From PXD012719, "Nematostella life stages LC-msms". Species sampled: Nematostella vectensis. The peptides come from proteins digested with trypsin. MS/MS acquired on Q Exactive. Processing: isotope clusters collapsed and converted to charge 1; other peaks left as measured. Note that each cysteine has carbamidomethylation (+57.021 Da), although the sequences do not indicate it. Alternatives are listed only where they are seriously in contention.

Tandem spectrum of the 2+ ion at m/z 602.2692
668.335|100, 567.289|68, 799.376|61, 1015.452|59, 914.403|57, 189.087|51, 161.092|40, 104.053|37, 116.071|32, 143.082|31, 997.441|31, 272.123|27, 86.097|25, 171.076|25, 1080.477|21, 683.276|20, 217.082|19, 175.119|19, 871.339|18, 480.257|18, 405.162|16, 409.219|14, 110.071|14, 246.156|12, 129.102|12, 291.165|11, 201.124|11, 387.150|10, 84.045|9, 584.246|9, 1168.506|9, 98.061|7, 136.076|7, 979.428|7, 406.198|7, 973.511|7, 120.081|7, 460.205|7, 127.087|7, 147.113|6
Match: STTDMTSAYAR
Match probability: 99%
Mods: none
Chemical formula: C48H78N14O20S
Monoisotopic mass: 1202.5238 Da
Explained intensity: 71%
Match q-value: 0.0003
Protein's organism: Nematostella vectensis
Precursor neutral mass: 1202.524 Da
Peaks accounted for: y6 668.335 | y5 567.289 | y7 799.376 | y9 1015.452 | y8 914.403 | b2 189.087 | a2 161.092 | immonium M 104.053 | y9-H2O 997.441 | b3-H2O 272.123 | b2-H2O 171.076 | int. TD 217.082 | y1 175.119 | y4 480.257 | b4 405.162 | y3 409.219 | y2 246.156 | b4-H2O 387.150 | immonium Y 136.076